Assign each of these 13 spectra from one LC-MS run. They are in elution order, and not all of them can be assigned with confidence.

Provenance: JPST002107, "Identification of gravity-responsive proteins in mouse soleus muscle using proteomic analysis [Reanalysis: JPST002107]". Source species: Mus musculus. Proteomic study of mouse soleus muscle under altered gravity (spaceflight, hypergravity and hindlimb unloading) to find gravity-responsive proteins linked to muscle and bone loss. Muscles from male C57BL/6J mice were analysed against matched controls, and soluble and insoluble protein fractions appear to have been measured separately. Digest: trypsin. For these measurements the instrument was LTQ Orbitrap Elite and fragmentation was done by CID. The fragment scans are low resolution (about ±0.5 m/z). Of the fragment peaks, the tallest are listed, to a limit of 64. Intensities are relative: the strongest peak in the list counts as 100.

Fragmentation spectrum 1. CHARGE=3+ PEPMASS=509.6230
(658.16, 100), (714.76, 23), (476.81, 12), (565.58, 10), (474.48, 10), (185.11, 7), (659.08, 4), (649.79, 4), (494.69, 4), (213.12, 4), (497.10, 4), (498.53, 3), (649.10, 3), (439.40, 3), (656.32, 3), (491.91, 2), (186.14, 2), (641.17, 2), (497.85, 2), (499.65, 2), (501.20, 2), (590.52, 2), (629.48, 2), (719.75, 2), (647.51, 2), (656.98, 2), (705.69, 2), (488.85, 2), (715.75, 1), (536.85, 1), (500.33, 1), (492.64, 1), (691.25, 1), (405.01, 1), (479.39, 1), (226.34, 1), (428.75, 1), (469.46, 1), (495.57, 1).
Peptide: no confident match
Measured neutral mass: 1525.847 Da

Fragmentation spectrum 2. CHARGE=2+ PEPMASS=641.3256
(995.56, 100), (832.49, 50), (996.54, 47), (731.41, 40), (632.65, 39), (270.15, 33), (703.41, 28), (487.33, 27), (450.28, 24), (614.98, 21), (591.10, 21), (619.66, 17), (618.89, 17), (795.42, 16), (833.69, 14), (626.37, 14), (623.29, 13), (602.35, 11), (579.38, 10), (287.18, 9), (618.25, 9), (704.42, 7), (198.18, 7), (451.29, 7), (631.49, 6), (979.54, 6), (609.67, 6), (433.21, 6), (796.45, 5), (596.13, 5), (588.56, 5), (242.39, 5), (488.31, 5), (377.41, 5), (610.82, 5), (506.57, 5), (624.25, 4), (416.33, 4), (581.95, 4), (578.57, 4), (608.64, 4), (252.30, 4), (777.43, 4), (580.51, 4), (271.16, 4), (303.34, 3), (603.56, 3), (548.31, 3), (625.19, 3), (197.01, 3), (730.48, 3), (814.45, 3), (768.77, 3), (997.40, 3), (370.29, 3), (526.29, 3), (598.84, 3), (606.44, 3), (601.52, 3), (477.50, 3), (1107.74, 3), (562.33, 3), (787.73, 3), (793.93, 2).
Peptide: (+57.02)-TKYETDAIQR [0.35]; TK(+57.02)YETDAIQR [0.35]; anything else [0.30]
These differ only in where the modification sits.
Measured neutral mass: 1280.637 Da
Assigned peaks (first sequence): y8+ (995.56); y7+ (832.49); y8+ isotope (996.54); precursor-H2O++ (632.65); b2-NH3+ (270.15); y6+ (703.41); y4+ (487.33); b3+ (450.28); b6+ (795.42); y5+ (602.35); b4+ (579.38); b2+ (287.18); y6+ isotope (704.42); b3+ isotope (451.29); b8+ (979.54); b3-NH3+ (433.21); b6+ isotope (796.45); y4+ isotope (488.31); y3+ (416.33); b6-H2O+ (777.43); b4+ isotope (580.51); y2+ (303.34); y7-H2O+ (814.45)

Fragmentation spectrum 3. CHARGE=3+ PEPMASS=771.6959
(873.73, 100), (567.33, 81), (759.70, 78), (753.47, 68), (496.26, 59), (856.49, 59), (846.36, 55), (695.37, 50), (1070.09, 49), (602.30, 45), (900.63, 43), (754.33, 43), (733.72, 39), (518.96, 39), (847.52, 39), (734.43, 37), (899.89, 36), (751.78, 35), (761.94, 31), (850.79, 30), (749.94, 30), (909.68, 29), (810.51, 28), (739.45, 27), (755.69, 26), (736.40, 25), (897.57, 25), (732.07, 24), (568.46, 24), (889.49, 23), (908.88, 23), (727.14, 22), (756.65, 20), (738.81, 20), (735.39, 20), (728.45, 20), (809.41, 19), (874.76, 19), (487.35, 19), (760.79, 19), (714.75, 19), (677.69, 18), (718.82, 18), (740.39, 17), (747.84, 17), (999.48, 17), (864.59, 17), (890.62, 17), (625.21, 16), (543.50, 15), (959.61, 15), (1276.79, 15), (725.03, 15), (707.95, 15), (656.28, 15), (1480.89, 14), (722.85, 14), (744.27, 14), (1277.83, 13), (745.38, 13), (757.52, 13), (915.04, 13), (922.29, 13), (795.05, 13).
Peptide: ASRGDDEDISTEFGHKAPSHR selected as M+1 [0.99]
Share of listed intensity explained: 43% | Species: Mus musculus | Measured neutral mass: 2312.066 Da (M+1 peak)
Assigned peaks: b16++ (873.73); y5+ (567.33); y4+ (496.26); b8+ (846.36); y6+ (695.37); b6+ (602.30); y13++ (733.72); y9++ (518.96); b8+ isotope (847.52); b17-H2O++ (899.89); b14-H2O++ (732.07); y5+ isotope (568.46); y8+ (889.49); b17++ (908.88); b15++ (809.41); b5+ (487.35); y12++ (677.69); y19+++ (718.82); y20+++ (747.84); y18++ (999.48); b16-H2O++ (864.59); y8+ isotope (890.62); y13-H2O++ (725.03)

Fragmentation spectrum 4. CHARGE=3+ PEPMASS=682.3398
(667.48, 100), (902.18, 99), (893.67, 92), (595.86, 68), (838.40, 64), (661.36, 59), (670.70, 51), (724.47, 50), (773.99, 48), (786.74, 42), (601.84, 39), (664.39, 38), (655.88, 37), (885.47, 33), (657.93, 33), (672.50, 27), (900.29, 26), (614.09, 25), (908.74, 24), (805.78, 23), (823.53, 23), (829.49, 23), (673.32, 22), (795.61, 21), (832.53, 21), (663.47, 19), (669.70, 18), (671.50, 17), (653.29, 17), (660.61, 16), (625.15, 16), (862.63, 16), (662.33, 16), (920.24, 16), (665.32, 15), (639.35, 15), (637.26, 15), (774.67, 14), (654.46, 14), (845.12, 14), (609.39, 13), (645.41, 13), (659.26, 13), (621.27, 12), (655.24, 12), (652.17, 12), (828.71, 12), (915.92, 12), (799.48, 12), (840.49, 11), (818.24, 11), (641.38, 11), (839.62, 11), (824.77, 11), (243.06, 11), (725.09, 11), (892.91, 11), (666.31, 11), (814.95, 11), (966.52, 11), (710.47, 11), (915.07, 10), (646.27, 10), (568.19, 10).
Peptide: LEQQVDDLE(+57.02)GSLEQEKK [0.25]; LEQQVD(+57.02)DLEGSLEQEKK [0.20]; LEQQVDD(+57.02)LEGSLEQEKK [0.15]; LEQQVDDLEGSLEQEK(+57.02)K [0.05]; anything else [0.35]
These differ only in where the modification sits.
Measured neutral mass: 2043.998 Da
Assigned peaks (first sequence): y15++ (902.18); y14++ (838.40); y5+ (661.36); y12++ (724.47); y13++ (773.99); y15+++ (601.84); y5+ isotope (662.33); y10++ (609.39); b2+ (243.06); y16++ (966.52)

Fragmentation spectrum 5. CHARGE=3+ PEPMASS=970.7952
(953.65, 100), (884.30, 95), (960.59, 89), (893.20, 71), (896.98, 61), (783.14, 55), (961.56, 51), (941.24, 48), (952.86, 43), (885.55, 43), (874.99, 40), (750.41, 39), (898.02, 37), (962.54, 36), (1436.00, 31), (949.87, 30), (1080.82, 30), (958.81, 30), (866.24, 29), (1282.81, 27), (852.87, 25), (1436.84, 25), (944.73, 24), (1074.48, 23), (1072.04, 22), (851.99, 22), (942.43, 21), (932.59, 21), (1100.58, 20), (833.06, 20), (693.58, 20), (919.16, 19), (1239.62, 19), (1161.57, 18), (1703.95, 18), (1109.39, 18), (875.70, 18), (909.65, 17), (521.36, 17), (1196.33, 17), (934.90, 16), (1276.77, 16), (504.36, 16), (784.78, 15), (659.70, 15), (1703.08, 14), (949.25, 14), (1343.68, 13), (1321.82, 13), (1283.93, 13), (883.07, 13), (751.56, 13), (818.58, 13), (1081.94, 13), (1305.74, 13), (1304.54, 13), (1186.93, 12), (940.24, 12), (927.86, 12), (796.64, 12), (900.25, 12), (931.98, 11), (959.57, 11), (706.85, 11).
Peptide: ILQTDLSHSGQYSC(+57.02)SASNPLGTASSTAR selected as M+1 [0.70]; anything else [0.30]
Measured neutral mass: 2909.364 Da (M+1 peak)
Assigned peaks: y10+ (960.59); y10+ isotope (961.56); b16++ (874.99); y8+ (750.41); b20++ (1080.82); y11+ (1074.48); y7+ (693.58); y12+ (1161.57); b21++ (1109.39); b17-H2O++ (909.65); y5+ (521.36); y5-NH3+ (504.36); b12+ (1343.68); y8+ isotope (751.56)

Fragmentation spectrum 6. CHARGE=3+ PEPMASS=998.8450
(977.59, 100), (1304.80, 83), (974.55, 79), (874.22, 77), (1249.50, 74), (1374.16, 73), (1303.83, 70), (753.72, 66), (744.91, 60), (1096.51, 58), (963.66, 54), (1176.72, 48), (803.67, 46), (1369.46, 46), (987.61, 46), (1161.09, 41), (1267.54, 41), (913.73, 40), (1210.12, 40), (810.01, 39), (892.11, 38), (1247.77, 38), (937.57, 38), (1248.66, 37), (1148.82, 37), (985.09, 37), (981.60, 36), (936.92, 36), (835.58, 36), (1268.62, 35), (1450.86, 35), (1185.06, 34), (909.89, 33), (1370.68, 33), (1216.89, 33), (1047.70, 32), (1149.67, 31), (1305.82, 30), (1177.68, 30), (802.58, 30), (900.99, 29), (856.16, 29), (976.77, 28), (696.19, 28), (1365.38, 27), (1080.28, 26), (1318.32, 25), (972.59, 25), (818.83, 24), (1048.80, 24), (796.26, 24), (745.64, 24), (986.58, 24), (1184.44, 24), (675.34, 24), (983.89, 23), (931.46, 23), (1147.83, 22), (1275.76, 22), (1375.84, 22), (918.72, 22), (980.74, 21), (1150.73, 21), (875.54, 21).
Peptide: K(+58.01)ALQEAHQQALDDLQAEEDKVNTLTK [0.35]; anything else [0.65]
Measured neutral mass: 2993.513 Da
Assigned peaks: b17++ (974.55); b24++ (1374.16); b19++ (1096.51); y10+ (1176.72); y7+ (803.67); y24++ (1369.46); b22++ (1267.54); b21++ (1210.12); y11+ (1247.77); y20++ (1148.82); y9+ (1047.70); y10+ isotope (1177.68); y14++ (802.58); b24-H2O++ (1365.38); y19++ (1080.28); y9+ isotope (1048.80); y21++ (1184.44); y6+ (675.34); y12+ (1375.84); y8+ (918.72); y23+++ (875.54)

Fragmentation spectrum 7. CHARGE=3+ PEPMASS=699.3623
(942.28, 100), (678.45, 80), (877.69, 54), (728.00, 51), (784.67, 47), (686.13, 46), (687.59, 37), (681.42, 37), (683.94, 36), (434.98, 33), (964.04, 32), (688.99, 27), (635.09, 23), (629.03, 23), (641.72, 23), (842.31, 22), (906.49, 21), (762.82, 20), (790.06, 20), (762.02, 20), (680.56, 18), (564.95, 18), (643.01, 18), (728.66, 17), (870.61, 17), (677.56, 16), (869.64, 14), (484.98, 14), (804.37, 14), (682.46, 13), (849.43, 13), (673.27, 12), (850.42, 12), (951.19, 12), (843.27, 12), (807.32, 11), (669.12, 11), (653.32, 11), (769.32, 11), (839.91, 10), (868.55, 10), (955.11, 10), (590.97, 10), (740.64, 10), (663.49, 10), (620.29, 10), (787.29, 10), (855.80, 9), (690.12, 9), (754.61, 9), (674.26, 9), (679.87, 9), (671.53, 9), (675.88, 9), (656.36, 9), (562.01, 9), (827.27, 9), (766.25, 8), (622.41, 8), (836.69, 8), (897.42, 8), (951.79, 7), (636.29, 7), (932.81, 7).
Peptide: LVEWIVVQC(+57.02)GPDVGRPDR selected as M+1 [0.90]
Share of listed intensity explained: 30% | Species: Mus musculus | Measured neutral mass: 2095.065 Da (M+1 peak)
Assigned peaks: y16++ (942.28); y12++ (678.45); y15++ (877.69); y13++ (728.00); y14++ (784.67); y11++ (629.03); y9++ (484.98); y16-H2O++ (932.81)

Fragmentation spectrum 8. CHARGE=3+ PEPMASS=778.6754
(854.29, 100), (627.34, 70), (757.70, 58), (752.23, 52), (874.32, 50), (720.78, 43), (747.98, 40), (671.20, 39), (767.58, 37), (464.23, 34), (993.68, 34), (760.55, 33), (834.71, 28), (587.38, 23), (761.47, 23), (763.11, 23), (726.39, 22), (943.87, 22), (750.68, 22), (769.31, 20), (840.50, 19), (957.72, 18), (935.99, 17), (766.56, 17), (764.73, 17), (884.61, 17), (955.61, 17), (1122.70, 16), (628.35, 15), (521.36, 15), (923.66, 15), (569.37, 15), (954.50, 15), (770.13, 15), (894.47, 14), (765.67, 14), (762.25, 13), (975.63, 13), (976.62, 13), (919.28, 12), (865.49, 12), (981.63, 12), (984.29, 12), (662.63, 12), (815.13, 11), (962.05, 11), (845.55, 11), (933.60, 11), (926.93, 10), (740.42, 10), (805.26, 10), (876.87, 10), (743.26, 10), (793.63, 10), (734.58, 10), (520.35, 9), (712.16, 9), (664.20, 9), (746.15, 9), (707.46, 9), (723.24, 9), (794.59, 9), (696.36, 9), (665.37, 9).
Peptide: TSLADVC(+57.02)FVEEQ(+0.98)NNVYC(+57.02)ER [0.55]; TSLADVC(+57.02)FVEEQN(+0.98)NVYC(+57.02)ER [0.40]
These differ only in where the modification sits.
Species: Mus musculus | Measured neutral mass: 2333.004 Da
Assigned peaks (first sequence): b15++ (854.29); y4+ (627.34); y13++ (874.32); y11++ (720.78); b13++ (747.98); y10++ (671.20); y3+ (464.23); b9+ (993.68); b6+ (587.38); y5+ (726.39); y6+ (840.50); b16++ (935.99); y4+ isotope (628.35); b6-H2O+ (569.37); y7+ (954.50); b8+ (894.47); y15++ (981.63)

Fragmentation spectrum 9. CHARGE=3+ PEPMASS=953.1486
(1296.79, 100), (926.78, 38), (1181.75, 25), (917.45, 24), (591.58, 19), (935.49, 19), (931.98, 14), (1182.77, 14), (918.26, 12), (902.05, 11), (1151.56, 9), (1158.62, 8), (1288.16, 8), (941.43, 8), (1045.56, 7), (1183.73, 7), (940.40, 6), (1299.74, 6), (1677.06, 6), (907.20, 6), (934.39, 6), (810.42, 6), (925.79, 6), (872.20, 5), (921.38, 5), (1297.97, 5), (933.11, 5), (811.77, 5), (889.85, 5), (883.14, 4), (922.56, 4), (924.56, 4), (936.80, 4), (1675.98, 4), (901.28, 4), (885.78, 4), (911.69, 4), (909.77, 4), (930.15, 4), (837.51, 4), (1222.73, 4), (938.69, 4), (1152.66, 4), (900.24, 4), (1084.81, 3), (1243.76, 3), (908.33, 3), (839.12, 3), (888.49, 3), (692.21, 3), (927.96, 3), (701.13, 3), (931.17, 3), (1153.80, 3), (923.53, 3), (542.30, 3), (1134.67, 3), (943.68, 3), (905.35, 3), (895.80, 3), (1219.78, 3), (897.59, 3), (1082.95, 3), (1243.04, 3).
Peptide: HQPYQLNASLFTFQPPDSKDGLPQK selected as M+1 [0.55]; HQPYQLNASLFTFQ(+0.98)PPDSKDGLPQK [0.30]; anything else [0.15]
A deamidated peptide is hard to tell from a heavier isotope of the unmodified one.
Species: Mus musculus | Measured neutral mass: 2856.424 Da (M+1 peak)
Assigned peaks (first sequence): b16-H2O++ (926.78); y11+ (1181.75); y11++ (591.58); b16++ or b8-NH3+ (935.49); y11+ isotope (1182.77); y19++ (1045.56); b11+ (1299.74); b14+ (1675.98); y16++ (909.77); y10+ (1084.81); b12++ (701.13); y5+ (542.30); b10-H2O+ (1134.67)

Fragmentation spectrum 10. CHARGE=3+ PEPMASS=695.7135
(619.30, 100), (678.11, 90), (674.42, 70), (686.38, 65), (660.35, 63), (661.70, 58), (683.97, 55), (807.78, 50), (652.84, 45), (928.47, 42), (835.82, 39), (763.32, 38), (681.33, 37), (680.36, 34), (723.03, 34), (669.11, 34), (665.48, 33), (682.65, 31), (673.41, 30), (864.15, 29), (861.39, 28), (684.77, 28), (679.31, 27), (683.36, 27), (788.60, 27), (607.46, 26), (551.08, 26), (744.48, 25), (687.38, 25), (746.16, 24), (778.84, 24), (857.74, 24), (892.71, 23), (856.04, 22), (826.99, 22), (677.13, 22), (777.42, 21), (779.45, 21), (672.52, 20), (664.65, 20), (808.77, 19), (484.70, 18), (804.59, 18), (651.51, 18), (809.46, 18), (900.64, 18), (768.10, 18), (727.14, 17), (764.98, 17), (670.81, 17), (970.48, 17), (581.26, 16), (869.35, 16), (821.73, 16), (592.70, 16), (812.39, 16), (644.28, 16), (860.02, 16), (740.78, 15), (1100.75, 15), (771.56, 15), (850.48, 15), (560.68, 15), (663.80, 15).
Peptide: TEK(+57.02)LLETIDQLHLEFAK [0.30]; (+57.02)-TEKLLETIDQLHLEFAK [0.15]; TEKLLETID(+57.02)QLHLEFAK [0.10]; TEKLLE(+57.02)TIDQLHLEFAK [0.05]; anything else [0.40]
These differ only in where the modification sits.
Measured neutral mass: 2084.119 Da
Assigned peaks (first sequence): y15+++ (619.30); y15++ (928.47); y14++ (835.82); y5+ or y10++ (607.46); y9++ or b9++ (551.08); y6+ (744.48); y13++ (778.84); y9+ or b9+ (1100.75); b6+ (771.56)

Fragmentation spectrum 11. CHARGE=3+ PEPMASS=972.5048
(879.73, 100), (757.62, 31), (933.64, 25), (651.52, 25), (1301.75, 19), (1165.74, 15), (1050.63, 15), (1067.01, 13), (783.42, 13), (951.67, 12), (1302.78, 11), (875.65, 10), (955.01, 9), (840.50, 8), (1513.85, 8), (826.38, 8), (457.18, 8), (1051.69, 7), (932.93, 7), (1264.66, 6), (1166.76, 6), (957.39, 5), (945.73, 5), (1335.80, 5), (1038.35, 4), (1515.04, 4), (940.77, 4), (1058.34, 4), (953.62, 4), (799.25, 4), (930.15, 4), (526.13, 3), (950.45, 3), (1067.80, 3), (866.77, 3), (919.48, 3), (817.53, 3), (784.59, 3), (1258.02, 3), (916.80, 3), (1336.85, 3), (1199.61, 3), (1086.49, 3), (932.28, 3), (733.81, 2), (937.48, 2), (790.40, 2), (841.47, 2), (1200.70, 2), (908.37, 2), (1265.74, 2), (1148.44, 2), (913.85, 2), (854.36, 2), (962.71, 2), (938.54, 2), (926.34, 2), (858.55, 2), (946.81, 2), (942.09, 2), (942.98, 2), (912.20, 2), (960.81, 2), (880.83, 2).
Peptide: N(+0.98)KFGC(+57.02)GPPVEIGPILAVDPLGPPTSPER [0.25]; NKFGC(+57.02)GPPVEIGPILAVDPLGPPTSPER selected as M+1 [0.10]; anything else [0.65]
Measured neutral mass: 2914.493 Da
Assigned peaks (first sequence): b18++ (933.64); y11+ (1165.74); y10+ (1050.63); b21++ (1067.01); y7+ (783.42); y8+ (840.50); y10+ isotope (1051.69); y12+ (1264.66); y11+ isotope (1166.76); y13+ (1335.80); y9+ (953.62); b16-H2O++ (817.53); y7+ isotope (784.59); y12+ isotope (1265.74); y17++ (858.55)

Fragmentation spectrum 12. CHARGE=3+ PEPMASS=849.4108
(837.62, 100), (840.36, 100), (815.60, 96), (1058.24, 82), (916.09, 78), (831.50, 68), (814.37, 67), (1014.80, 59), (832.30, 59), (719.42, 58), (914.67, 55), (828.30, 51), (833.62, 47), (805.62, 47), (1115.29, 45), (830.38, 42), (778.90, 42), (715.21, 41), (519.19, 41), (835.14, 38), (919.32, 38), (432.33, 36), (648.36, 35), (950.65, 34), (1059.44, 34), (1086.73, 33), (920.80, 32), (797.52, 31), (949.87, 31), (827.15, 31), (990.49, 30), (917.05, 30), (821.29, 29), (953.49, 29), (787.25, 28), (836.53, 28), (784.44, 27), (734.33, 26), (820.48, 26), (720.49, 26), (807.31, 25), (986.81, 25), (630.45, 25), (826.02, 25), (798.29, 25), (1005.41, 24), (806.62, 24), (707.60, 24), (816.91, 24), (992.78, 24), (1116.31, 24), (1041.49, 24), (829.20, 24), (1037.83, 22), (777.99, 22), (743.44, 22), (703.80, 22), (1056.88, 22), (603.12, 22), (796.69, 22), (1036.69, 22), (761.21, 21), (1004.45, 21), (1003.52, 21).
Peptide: (+57.02)-SSMKTLAYLFSGAAAAAEAESGGGGGK [0.20]; SSMK(+57.02)TLAYLFSGAAAAAEAESGGGGGK [0.10]; anything else [0.70]
These differ only in where the modification sits.
Measured neutral mass: 2545.211 Da
Assigned peaks (first sequence): b21++ (1058.24); b16++ (814.37); b20++ (1014.80); y9+ (719.42); b18++ (914.67); b23++ (1115.29); b15++ (778.90); y7+ (519.19); y11+ (919.32); y6+ (432.33); y8+ (648.36); b22++ (1086.73); y12+ (990.49); y9+ isotope (720.49); b14++ (743.44)

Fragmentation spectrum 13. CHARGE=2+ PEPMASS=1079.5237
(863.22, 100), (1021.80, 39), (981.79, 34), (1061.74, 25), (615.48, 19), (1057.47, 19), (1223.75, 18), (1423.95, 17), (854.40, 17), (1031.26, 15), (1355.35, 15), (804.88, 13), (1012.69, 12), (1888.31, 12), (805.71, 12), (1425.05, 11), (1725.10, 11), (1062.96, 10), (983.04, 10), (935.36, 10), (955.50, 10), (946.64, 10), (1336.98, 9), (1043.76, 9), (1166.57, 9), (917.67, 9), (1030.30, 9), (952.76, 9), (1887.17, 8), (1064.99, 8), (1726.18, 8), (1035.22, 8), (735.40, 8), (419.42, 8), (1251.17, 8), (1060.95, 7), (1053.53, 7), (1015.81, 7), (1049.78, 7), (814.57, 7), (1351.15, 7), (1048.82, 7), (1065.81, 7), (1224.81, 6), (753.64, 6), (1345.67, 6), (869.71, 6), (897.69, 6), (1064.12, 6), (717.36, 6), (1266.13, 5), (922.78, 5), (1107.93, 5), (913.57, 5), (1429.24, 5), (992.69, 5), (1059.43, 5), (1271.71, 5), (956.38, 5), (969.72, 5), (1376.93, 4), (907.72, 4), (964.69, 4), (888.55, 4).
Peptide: TFGGAPGFSLGSPLSS(+79.97)PVFPR [0.75]; TFGGAPGFSLGS(+79.97)PLSSPVFPR [0.15]; TFGGAPGFSLGSPLS(+79.97)SPVFPR [0.05]
These differ only in where the modification sits.
Species: Mus musculus | Measured neutral mass: 2157.033 Da
Assigned peaks (first sequence): y16++ (863.22); y9-H3PO4+ (981.79); b12-H2O+ or y9-H2O+ (1061.74); y5+ (615.48); y11+ (1223.75); y13+ (1423.95); y13+ isotope (1425.05); y16+ (1725.10); b10+ (935.36); y19++ (955.50); y19-H2O++ (946.64); y12+ (1336.98); y10+ (1166.57); b10-H2O+ (917.67); b19+ (1887.17); y16+ isotope (1726.18); b8+ (735.40); y3+ (419.42); y11+ isotope (1224.81); y7+ (869.71); b8-H2O+ (717.36); b11+ (992.69); b14-H2O+ (1271.71); b15+ (1376.93); a10+ (907.72)